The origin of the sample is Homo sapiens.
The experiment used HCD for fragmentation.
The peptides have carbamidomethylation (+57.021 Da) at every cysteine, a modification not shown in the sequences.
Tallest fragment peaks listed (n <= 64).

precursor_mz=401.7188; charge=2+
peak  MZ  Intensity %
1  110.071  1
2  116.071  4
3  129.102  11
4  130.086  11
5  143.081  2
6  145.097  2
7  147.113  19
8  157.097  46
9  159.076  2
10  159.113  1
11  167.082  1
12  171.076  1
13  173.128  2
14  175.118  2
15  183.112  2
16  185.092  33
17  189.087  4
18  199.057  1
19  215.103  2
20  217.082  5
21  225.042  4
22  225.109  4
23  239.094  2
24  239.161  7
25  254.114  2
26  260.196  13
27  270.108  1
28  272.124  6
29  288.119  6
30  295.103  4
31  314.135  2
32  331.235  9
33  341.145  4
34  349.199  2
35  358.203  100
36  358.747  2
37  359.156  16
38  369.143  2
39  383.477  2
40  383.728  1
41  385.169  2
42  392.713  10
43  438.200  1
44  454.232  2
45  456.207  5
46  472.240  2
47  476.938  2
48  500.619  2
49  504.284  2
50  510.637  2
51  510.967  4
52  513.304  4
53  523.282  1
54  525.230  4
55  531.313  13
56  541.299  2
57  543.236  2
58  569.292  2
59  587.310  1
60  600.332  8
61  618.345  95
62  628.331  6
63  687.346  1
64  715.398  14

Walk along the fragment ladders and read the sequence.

The precursor at m/z 401.7188 with charge 2+ has a neutral mass of 801.423 Da.

y ladder from the C-terminus, baseline water + proton = 19.018:
y1 147.113: +128.095 = K
y2 260.196: +113.083 = L/I
y3 331.235: +71.039 = A
y5 531.313: +200.078 = a gap that fits A + E (order open)
y6 618.345: +87.032 = S
y7 715.398: +97.053 = P
Whole peptide (MH+) minus the last y ion: 87.03 = S

b series (read from the N-terminus; start 1.007, a proton):
b2 185.092: +184.085 = a gap that fits P + S (order open)
b3 272.124: +87.032 = S
b? 543.236: +271.112 = a gap that fits D + R (order open)
From the last b ion up to MH+ less water: 241.18 = a gap that fits K + L/I (order open)

The steps fix SPS[gap 200.078]ALK, where a mass stands for residues that they leave open. I and L are not distinguished.

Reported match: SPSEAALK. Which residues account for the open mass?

- EA: calculated 200.080, observed 200.078
Peptide mass: 801.423 Da (calculated).

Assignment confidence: almost certain
Fragment matches:
y1-H2O: 129.102
y1-NH3: 130.086
AA internal: 143.081
y1: 147.113
a2: 157.097
b2-H2O: 167.082
b2: 185.092
SE-CO internal: 189.087
SE internal: 217.082
b3-H2O: 254.114
y2: 260.196
SEA-H2O internal: 270.108
b3: 272.124
SEA internal: 288.119
PSE internal: 314.135
y3: 331.235
y7-H2O^2+: 349.199
y7^2+: 358.203
SEAA internal: 359.156
PSEA internal: 385.169
prec-H2O^2+: 392.713
PSEAA internal: 456.207
y5-H2O: 513.304
b6-H2O: 525.230
y5: 531.313
b6: 543.236
PSEAAL internal: 569.292
y6-H2O: 600.332
y6: 618.345
y7: 715.398